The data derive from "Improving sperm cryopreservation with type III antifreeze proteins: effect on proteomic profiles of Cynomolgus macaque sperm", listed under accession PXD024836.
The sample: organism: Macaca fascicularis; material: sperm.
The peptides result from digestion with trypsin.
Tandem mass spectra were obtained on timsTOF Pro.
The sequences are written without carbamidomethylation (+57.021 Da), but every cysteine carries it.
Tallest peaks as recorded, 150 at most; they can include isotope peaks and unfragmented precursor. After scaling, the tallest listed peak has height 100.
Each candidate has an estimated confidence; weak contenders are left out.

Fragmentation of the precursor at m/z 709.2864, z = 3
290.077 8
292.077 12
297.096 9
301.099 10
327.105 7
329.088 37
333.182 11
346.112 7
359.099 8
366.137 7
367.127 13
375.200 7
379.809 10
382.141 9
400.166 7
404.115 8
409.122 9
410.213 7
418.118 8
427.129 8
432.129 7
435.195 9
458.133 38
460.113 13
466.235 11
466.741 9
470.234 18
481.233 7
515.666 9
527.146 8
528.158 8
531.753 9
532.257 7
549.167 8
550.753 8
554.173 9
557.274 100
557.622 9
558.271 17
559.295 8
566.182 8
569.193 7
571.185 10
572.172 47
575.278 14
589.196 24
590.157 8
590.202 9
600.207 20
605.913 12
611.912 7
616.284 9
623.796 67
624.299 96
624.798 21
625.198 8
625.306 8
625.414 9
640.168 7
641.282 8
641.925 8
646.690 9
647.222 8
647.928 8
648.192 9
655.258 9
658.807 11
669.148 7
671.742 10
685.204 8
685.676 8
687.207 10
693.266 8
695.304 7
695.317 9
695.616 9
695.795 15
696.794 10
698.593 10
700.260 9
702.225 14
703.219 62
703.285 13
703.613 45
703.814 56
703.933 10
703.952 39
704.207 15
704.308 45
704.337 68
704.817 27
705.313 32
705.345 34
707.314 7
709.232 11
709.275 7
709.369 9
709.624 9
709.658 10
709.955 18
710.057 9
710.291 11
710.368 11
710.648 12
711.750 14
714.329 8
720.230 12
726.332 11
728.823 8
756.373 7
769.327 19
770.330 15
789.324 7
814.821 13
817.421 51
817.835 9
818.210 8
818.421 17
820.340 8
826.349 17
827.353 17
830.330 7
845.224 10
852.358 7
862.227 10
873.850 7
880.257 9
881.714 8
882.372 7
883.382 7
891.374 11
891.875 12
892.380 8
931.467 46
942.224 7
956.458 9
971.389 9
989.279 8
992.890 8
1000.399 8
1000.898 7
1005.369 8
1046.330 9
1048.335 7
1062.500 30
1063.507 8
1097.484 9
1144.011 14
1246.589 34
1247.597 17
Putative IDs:
- QGCENMCPSMNLFSHGTR 0.99
Modifications: only the fixed ones | Formula: C84H132N28O29S4 | Theoretical neutral mass: 2124.8598 Da | Matched intensity: 53% | Backbone bonds with an ion: 13 of 17 | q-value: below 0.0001 | Measured neutral mass: 2124.837 Da | Cleavage: one end was not made by the enzyme | Order not shown by the fragments: Q1-C3, G16-R18
What each peak is: 333.182: y3 | 470.234: y4 | 557.274: y5 | 704.337: y6 | 817.421: y7 | 931.467: y8 | 466.235: y8^2 | 1062.500: y9 | 531.753: y9^2 | 575.278: y10^2 | 1246.589: y11 | 623.796: y11^2 | 703.814: y12^2 | 769.327: y13^2 | 826.349: y14^2 | 346.112: b3 | 589.196: b5 | 720.230: b6 | 880.257: b7 | 695.304: y12-NH3^2 | 817.835: y14-NH3^2 | 882.372: y15-NH3^2 | 329.088: b3-NH3 | 458.133: b4-NH3 | 571.185: b5-H2O | 572.172: b5-NH3 | 702.225: b6-H2O | 703.219: b6-NH3 | 1046.330: b9-H2O | 703.285: precursor-H2O^3 | 703.613: precursor-NH3^3 | 290.077: internal CE | 292.077: internal MC | 375.200: internal NLF | 404.115: internal CEN | 466.741: y8^2 isotope | 532.257: y9^2 isotope | 590.202: b5 isotope | 624.299: y11^2 isotope | 624.798: y11^2 2nd isotope | 703.952: precursor-NH3^3 isotope | 705.345: y6 isotope | 818.421: y7 isotope | 1063.507: y9 isotope | 1247.597: y11 isotope